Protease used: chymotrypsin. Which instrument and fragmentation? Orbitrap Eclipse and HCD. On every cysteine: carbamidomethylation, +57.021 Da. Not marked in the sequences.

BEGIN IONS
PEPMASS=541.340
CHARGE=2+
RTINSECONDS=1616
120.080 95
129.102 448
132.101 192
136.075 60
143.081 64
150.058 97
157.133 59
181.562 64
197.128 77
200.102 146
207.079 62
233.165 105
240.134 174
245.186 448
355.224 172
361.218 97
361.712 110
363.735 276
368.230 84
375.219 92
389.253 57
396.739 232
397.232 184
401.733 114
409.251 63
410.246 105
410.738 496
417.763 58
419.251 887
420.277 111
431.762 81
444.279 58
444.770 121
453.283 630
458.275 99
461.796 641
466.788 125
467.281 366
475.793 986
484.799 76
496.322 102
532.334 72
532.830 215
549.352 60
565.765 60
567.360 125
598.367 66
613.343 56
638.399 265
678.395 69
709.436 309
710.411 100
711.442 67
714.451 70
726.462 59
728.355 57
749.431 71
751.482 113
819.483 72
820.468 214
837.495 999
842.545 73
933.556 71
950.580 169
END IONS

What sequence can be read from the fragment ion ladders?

The precursor appears at m/z 541.340 with charge 2+; its neutral mass is 1080.665 Da.

y ions read from the C-terminal end; the starting point is water plus a proton (19.018):
y1 132.101: +113.083 = L/I
y2 245.186: +113.085 = L/I
y4 444.279: +199.093 = a gap that could be A + Q
y 714.451: +270.172 = a stretch that the mass alone does not identify
y 842.545: +128.094 = K
From the last y ion up to MH+: 239.13 = a stretch that the mass alone does not identify

b ladder, read from the N-terminal end, beginning with a proton (1.007):
b 240.134: +239.127 = a stretch that the mass alone does not identify
b 368.230: +128.096 = K
b 496.322: +128.092 = K
b 567.360: +71.038 = A
b 638.399: +71.039 = A
b 709.436: +71.037 = A
b 837.495: +128.059 = Q
b 950.580: +113.085 = L/I
From the last b ion up to MH+ less water: 113.08 = L/I

Reading, N- to C-terminus: [239.127 Da]KKAAAQLL (unresolved stretches are given as masses). L is written for L/I.

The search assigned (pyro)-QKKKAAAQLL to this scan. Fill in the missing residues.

The gap of 239.127 is (pyro)-QK, calculated 239.127.
Peptide mass: 1080.666 Da (calculated).

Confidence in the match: very strong, 99%
Assignments: 132.101: y1, 143.081: AA internal, 200.102: AQ internal, 240.134: b2, 245.186: y2, 355.224: b7++, 368.230: b3, 410.246: b8-H2O++, 410.738: b8-NH3++, 419.251: b8++, 444.279: y4, 466.788: b9-H2O++, 467.281: b9-NH3++, 475.793: b9++, 496.322: b4, 532.334: parent-H2O++, 532.830: parent-NH3++, 549.352: b5-H2O, 567.360: b5, 638.399: b6, 709.436: b7, 714.451: y7, 819.483: b8-H2O, 820.468: b8-NH3, 837.495: b8, 842.545: y8, 933.556: b9-NH3, 950.580: b9